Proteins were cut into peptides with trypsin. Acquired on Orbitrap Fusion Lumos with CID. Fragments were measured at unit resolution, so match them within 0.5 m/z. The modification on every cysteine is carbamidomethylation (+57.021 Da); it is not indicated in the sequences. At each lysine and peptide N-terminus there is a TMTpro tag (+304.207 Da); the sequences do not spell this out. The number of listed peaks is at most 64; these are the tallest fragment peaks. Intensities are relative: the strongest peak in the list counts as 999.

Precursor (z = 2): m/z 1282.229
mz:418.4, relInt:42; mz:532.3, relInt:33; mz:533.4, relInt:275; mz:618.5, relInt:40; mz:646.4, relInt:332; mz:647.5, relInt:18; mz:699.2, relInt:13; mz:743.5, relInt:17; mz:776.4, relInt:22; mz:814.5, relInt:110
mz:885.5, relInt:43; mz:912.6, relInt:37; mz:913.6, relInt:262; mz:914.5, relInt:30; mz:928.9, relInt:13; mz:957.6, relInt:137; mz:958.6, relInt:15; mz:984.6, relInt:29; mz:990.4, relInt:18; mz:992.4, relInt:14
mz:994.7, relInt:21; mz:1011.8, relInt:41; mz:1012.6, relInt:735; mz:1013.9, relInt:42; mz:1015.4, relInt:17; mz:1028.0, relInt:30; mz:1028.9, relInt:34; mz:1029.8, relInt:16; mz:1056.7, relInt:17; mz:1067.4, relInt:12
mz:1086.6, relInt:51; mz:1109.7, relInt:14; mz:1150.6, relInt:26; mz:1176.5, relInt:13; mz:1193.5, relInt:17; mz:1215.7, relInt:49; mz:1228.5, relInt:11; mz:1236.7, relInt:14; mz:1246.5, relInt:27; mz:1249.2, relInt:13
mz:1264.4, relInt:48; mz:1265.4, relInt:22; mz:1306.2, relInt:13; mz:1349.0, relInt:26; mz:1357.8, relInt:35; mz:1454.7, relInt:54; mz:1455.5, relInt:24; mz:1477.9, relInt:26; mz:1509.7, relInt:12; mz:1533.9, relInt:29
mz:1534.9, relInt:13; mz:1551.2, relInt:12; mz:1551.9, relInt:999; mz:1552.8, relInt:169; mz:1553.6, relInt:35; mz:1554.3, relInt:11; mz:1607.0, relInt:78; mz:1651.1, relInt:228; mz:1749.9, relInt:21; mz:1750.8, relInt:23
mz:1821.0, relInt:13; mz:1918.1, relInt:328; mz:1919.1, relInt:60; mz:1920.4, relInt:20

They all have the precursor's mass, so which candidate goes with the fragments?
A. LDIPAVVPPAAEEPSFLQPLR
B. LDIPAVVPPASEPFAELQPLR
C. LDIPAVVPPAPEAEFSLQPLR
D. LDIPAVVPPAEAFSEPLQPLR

The answer is A. The b and y ion matches total 22 for A, 16 for B, 16 for C and 18 for D.

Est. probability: 99%
Interpreted peaks:
  957.6 y8
  1086.6 y9
  1215.7 y10
  1357.8 y12
  1454.7 y13
  1551.9 y14
  776.4 y14(2+)
  1651.1 y15
  1749.9 y16
  1918.1 y18
  418.4 b1
  533.4 b2
  646.4 b3
  743.5 b4
  814.5 b5
  913.6 b6
  1012.6 b7
  1109.7 b8
  1349.0 b11
  1477.9 b12
  1607.0 b13
  1533.9 y14-H2O
  994.7 b7-H2O
  618.5 a3
  885.5 a6
  984.6 a7
  647.5 b3+i
  914.5 b6+i
  958.6 y8+i
  1552.8 y14+i
  1750.8 y16+i
  1919.1 y18+i